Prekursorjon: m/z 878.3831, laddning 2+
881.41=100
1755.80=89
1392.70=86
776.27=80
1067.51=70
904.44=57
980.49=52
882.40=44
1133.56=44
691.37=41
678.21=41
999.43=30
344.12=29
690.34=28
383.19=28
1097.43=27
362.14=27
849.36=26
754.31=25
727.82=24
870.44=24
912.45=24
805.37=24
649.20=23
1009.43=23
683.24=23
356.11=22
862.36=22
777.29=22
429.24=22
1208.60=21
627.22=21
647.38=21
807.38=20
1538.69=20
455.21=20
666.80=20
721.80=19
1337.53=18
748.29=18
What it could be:
1. DDGMEEVVGHTQGPLDG [60%]
Neutral mass: 1754.752 Da
Matched peaks: 881.41: y9, 980.49: y10, 1208.60: y12, 776.27: b7, 383.19: y4-H2O, 1337.53: b13-H2O

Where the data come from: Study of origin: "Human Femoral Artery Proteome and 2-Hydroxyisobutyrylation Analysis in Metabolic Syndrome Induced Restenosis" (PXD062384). The origin of the sample is Homo sapiens. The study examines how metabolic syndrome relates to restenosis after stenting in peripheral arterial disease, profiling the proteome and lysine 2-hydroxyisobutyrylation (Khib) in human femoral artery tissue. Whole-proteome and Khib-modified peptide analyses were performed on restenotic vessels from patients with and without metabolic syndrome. Proteolytic enzyme: trypsin. Instrument of acquisition: timsTOF Pro. Where isotope peaks gave a fragment's charge, it was converted to its singly charged m/z.